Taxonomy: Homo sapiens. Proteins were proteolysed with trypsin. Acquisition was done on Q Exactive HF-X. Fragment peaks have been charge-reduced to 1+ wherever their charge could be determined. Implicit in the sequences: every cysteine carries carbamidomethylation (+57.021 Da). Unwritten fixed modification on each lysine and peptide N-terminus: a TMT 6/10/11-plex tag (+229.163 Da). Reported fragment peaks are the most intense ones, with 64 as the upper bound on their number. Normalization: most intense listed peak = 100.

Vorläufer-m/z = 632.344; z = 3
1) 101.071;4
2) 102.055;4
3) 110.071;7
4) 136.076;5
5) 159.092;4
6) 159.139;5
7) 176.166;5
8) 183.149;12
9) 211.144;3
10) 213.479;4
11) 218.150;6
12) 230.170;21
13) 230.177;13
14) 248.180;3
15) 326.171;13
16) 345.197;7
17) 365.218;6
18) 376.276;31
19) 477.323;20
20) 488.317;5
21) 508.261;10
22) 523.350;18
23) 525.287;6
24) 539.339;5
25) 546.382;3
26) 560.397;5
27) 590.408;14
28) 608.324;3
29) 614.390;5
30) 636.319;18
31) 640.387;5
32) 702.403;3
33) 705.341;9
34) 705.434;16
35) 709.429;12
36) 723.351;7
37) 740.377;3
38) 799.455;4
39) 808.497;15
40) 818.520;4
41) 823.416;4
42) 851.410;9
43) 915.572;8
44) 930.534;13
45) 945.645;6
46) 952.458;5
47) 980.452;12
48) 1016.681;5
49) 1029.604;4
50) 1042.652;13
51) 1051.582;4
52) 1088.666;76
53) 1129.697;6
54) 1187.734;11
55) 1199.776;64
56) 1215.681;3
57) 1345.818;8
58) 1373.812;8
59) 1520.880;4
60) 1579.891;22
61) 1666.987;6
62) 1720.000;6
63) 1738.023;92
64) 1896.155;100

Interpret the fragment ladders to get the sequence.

Charge 3+ and m/z 632.344 put the neutral mass of the precursor at 1894.010 Da.

y series read C-terminus first; origin at water plus a proton (19.018):
y1 376.276: +357.258 = K(+229.16)
y2 477.323: +101.047 = T
y3 590.408: +113.085 = L/I
y4 705.434: +115.026 = D
y5 818.520: +113.086 = L/I
y6 915.572: +97.052 = P
How far from the last y ion to MH+? 979.45 = residues left unassigned

b series, N-terminal end first, starting from the mass of a proton (1.007):
b1 345.197: +344.190 = D with the terminal +229.16
b2 508.261: +163.064 = Y
b3 636.319: +128.058 = Q
b4 723.351: +87.032 = S
b5 851.410: +128.059 = Q
b6 980.452: +129.042 = E

Peptide: DYQSQEPLDLTK | calculated mass: 1894.009 Da. Note that the steps do not separate L from I.

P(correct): 0.99
Peak annotations:
y1 376.276
y2 477.323
y3 590.408
y4 705.434
y5 818.520
y6 915.572
b1 345.197
b2 508.261
b3 636.319
b4 723.351
b5 851.410
b6 980.452
b4-H2O 705.341
a3 608.324
a5 823.416
a6 952.458
PLD internal 326.171
imm Q 101.071
imm E 102.055
imm Y 136.076
whole tag 230.170